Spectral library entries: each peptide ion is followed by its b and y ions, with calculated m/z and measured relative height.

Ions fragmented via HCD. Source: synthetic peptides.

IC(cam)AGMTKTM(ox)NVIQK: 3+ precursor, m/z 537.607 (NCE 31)
147.1128	22	y1
274.1220	37	b2
275.1714	21	y2
345.1591	5	b3
388.2554	14	y3
402.1806	1	b4
425.2286	1	y7^2
487.3239	3	y4
489.2761	5	y8^2
539.7999	15	y9^2
562.7485	2	b10^2
601.3668	5	y5
605.3201	9	y10^2
612.2827	4	b11^2
633.8309	72	y11^2
669.3494	100	y12^2
732.8540	1	b13^2
748.4022	5	y6
749.3647	72	y13^2
849.4499	16	y7
863.4114	1	b8
977.5448	7	y8
1078.5925	6	y9
1223.5581	2	b11
1266.6544	2	y11

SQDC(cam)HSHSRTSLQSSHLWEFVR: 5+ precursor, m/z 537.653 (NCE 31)
175.1190	17	y1
216.0979	21	b2
274.1874	5	y2
368.6925	5	y5^2
421.2558	19	y3
425.2345	8	y6^2
493.7640	13	y7^2
537.2800	100	y8^2
550.2984	46	y4
580.7960	10	y9^2
611.6516	9	y15^3
644.8253	3	y10^2
650.2941	9	b17^3
657.3379	11	y16^3
686.3486	21	y17^3
732.0349	8	y18^3
736.3777	63	y5
762.8340	3	b13^2
849.4617	18	y6

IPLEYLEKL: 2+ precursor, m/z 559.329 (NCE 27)
132.1019	2	y1
211.1441	9	b2
260.1969	5	y2
324.2282	2	b3
389.2395	2	y3
453.2708	2	b4
454.2604	2	y7^2
493.7815	4	b8^2
502.3235	2	y4
502.7868	100	y8^2
616.3341	4	b5
665.3868	6	y5
729.4182	3	b6
794.4294	9	y6
858.4608	9	b7
907.5135	15	y7
986.5557	2	b8
1004.5663	21	y8

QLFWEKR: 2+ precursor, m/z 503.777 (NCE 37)
175.1190	49	y1
242.1499	8	b2
303.2139	66	y2
309.6715	8	y4^2
383.2057	11	y5^2
389.2183	3	b3
432.2565	42	y3
439.7478	1	y6^2
618.3358	75	y4
765.4042	100	y5
878.4883	12	y6

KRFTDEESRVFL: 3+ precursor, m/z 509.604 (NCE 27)
132.1019	40	y1
267.1634	2	b4^2
279.1703	24	y2
285.2033	1	b2
311.1896	1	y5^2
324.6768	43	b5^2
375.7109	3	y6^2
378.2387	1	y3
389.1981	20	b6^2
432.2718	1	b3
440.2322	5	y7^2
453.7194	23	b7^2
497.2354	3	b8^2
497.7456	1	y8^2
533.3195	4	b4
534.3398	9	y4
575.2860	27	b9^2
621.3719	66	y5
624.8202	53	b10^2
648.3464	16	b5
698.3544	100	b11^2
699.8542	10	y11^2
750.4145	38	y6
777.3890	7	b6
879.4570	26	y7
906.4316	2	b7
994.4840	4	y8

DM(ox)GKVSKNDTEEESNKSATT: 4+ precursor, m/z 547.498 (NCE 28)
120.0655	100	y1
221.1132	16	y2
263.0696	12	b2
320.0911	2	b3
354.6798	7	y7^2
381.6944	4	b7^2
407.8521	4	b11^3
438.7158	2	b8^2
448.1860	7	b4
450.8662	12	b12^3
493.8804	14	b13^3
496.2293	10	b9^2
507.2773	9	y5
603.6038	4	b16^3
611.2744	25	b11^2
621.3203	15	y6
632.6144	8	b17^3
634.2865	4	b6
642.3080	2	y18^3
656.2809	31	y12^2
656.2935	31	b18^3
675.7957	36	b12^2
689.9760	31	b19^3
708.3522	24	y7
740.3170	22	b13^2
762.3815	3	b7
837.3948	6	y8
840.8545	14	b15^2
904.9020	5	b16^2
966.4374	3	y9
983.9366	2	b18^2

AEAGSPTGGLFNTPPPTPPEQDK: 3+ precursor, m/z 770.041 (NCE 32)
147.1128	10	y1
201.0870	66	b2
260.1241	10	y4^2
262.1397	5	y2
272.1241	15	b3
329.1456	5	b4
357.1768	5	y6^2
390.1983	6	y3
416.1776	11	b5
456.2271	5	y8^2
504.7535	29	y9^2
519.2409	2	y4
553.2798	21	y10^2
616.2937	11	y5
713.3464	100	y6
814.3941	9	y7
841.4050	2	b10
911.4469	30	y8
988.4734	2	b11
1008.4996	78	y9
1102.5164	1	b12
1105.5524	34	y10

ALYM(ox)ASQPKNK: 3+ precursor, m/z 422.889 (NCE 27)
131.0815	1	y2^2
147.1128	5	y1
185.1284	26	b2
243.6554	2	y4^2
261.1557	10	y2
307.6847	1	y5^2
348.1918	3	b3
351.2007	4	y6^2
386.7192	20	y7^2
389.2507	2	y3
460.2369	51	y8^2
486.3035	33	y4
495.2272	1	b4
541.7686	100	y9^2
598.3106	8	y10^2
614.3621	2	y5
653.2963	1	b6
701.3940	10	y6
772.4312	28	y7
919.4666	4	y8

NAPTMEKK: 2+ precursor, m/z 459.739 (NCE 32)
147.1128	47	y1
186.0873	32	b2
275.2078	20	y2
367.1993	59	y6^2
402.7178	10	y7^2
535.2908	17	y4
636.3385	22	y5
733.3913	100	y6
804.4284	6	y7

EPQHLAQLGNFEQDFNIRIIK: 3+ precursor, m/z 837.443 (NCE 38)
147.1128	66	y1
227.1026	11	b2
260.1969	16	y2
487.7563	11	b9^2
492.2201	26	b4
529.3820	31	y4
605.3042	22	b5
642.4661	23	y5
676.3413	29	b6
756.5090	40	y6
804.3999	38	b7
903.5775	83	y7
917.4839	14	b8
974.5054	20	b9
1018.6044	99	y8
1088.5483	21	b10
1146.6630	100	y9
1275.7056	42	y10
1422.7739	21	y11
1593.8384	19	y13

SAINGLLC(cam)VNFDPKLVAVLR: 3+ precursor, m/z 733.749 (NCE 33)
159.0764	22	b2
175.1190	15	y1
272.1605	14	b3
288.2030	6	y2
386.2034	4	b4
387.2714	7	y3
443.2249	6	b5
448.3080	25	y8^2
458.3085	17	y4
557.3770	16	y5
579.3557	8	y10^2
636.3771	16	y11^2
670.4610	18	y6
685.9114	24	y12^2
765.9267	60	y13^2
822.4687	78	y14^2
879.0107	13	y15^2
895.6088	100	y8
907.5215	35	y16^2
956.5217	13	b18^2
964.5430	27	y17^2
1010.6357	20	y9
1157.7041	19	y10
1271.7471	36	y11
1370.8154	15	y12
1530.8461	8	y13

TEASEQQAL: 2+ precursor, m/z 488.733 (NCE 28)
132.1019	100	y1
203.1390	73	y2
231.0975	67	b2
302.1347	29	b3
331.1976	7	y3
389.1667	18	b4
518.2093	38	b5
646.2679	49	b6
774.3264	50	b7
845.3635	22	b8

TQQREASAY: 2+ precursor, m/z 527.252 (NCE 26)
182.0812	100	y1
230.1135	30	b2
253.1183	34	y2
340.1503	21	y3
401.1961	29	b7^2
436.7147	49	b8^2
476.7278	21	y8^2
714.3529	38	b6
801.3849	67	b7
824.3897	56	y7
872.4221	83	b8